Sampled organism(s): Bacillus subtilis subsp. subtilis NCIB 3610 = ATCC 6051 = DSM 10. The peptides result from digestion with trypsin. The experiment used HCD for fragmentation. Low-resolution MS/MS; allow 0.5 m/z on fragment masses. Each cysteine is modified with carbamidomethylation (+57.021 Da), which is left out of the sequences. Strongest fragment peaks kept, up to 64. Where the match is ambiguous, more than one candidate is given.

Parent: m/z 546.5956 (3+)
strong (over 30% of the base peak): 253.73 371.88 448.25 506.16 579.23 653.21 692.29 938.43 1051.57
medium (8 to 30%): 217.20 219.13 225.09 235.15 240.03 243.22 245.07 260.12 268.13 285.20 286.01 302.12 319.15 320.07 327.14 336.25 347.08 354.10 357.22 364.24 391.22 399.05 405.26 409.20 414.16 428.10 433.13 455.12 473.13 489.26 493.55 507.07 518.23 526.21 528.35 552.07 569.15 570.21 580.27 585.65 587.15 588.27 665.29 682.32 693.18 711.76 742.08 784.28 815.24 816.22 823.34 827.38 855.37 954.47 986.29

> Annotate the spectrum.
  260.12 y2+
  391.22 y3+
  448.25 y4+
  579.23 y5+
  692.29 y6+
  823.34 y7+
  938.43 y8+
  1051.57 y9+
  526.21 y9++
  473.13 b4+
  587.15 b5+
  815.24 b7+
  455.12 b4-H2O+
  569.15 b5-H2O+
  580.27 y5+ 13C
  693.18 y6+ 13C
  816.22 b7+ 13C

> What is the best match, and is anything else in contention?
  ETNQNLDMIMGMIK [99%]

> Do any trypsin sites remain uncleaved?
No missed sites.

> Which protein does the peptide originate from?
Xylose isomerase (xylA, P0CI80), residues 120 to 133.

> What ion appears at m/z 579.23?
m/z 579.23 is assigned as y5+, that is, the last 5 residues (MGMIK), charge 1+.